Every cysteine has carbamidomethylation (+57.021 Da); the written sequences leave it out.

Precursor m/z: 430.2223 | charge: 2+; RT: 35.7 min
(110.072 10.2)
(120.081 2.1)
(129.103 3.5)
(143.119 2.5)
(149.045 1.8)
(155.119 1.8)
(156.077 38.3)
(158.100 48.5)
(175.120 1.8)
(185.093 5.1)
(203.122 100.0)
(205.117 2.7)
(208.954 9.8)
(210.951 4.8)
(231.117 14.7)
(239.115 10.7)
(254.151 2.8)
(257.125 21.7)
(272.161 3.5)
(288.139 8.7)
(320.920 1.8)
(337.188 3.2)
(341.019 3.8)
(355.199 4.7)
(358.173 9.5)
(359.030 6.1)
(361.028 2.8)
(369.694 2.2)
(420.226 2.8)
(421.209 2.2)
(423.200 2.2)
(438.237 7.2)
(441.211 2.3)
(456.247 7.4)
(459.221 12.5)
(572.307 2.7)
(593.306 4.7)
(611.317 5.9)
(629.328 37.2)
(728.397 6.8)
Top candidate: MVGLTTTH
ID confidence: near certain
Modified residues: none
Error: +3.6 ppm
Matched intensity: 68%
Cleavages seen: 7 of 7
Protein: EPM2A-interacting protein 1 (EPM2AIP1, Q7L775)
Protein's organism: Homo sapiens
Precursor neutral mass: 858.430 Da
Order not fixed by the main ion series: none
Labelled peaks:
(110.072 10.2) Imm-H
(120.081 2.1) ?
(129.103 3.5) ?
(143.119 2.5) ?
(149.045 1.8) ?
(155.119 1.8) ?
(156.077 38.3) y1
(158.100 48.5) ?
(175.120 1.8) ?
(185.093 5.1) ?
(203.122 100.0) a2
(205.117 2.7) ?
(208.954 9.8) ?
(210.951 4.8) ?
(231.117 14.7) b2
(239.115 10.7) y2-H2O
(254.151 2.8) int. GLT-H2O
(257.125 21.7) y2
(272.161 3.5) int. GLT
(288.139 8.7) b3
(320.920 1.8) ?
(337.188 3.2) ?
(341.019 3.8) ?
(355.199 4.7) ?
(358.173 9.5) y3
(359.030 6.1) ?
(361.028 2.8) ?
(369.694 2.2) ?
(420.226 2.8) ?
(421.209 2.2) ?
(423.200 2.2) ?
(438.237 7.2) ?
(441.211 2.3) y4-H2O
(456.247 7.4) ?
(459.221 12.5) y4
(572.307 2.7) y5
(593.306 4.7) ?
(611.317 5.9) y6-H2O
(629.328 37.2) y6
(728.397 6.8) y7

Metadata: In terms of species, the sample is from Homo sapiens. Fragmentation was done with HCD.